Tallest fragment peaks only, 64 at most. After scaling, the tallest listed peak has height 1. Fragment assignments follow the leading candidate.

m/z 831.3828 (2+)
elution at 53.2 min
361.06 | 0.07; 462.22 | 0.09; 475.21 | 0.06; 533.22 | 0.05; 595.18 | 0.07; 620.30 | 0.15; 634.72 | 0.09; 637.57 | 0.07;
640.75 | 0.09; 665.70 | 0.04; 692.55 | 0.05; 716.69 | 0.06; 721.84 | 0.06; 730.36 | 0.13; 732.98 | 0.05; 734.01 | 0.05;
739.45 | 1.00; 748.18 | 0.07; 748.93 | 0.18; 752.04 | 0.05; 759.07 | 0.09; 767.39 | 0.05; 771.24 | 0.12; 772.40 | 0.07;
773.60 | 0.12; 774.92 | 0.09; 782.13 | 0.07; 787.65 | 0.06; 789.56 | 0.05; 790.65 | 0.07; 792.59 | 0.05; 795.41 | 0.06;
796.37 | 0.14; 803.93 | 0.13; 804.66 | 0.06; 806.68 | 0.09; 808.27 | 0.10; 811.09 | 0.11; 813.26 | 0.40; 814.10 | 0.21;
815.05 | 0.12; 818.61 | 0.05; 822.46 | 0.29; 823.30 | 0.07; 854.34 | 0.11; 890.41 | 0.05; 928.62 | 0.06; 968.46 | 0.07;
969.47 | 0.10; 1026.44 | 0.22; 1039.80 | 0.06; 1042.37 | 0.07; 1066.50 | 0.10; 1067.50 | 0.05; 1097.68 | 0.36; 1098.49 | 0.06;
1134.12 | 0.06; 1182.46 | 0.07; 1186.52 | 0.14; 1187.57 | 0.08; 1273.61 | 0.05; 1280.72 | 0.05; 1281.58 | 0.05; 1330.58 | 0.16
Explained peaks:
462.22,y4
533.22,y5 +A
620.30,y6 +S
767.39,y7 +F
854.34,y8 +S
969.47,y9 +D
1026.44,y10 +G
1186.52,y11 +C[+57.0215]
1330.58,y13 +GS
739.45,y14(2+) +F
774.92,y15(2+) +A
808.27,b8
1042.37,b10 +SF
730.36,y14-18(2+)
1182.46,b12-18
822.46,parent-18(2+)
1187.57,y11 iso1
Match: LAFGSC[+57.0215]GDSFSATSVR
ID confidence: 99%
Lower-ranked matches: none
Calculated monoisotopic mass: 1660.7515 Da | Mass error: -0.3 ppm | Explained intensity: 41% | Backbone bonds with an ion: 11 of 15 | Order not shown by the fragments: G4-S5, T13-R16

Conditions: The proteins underwent trypsin digestion. Note that fragmentation was by CID. Fragment masses are of low resolution, good to about 0.5 m/z.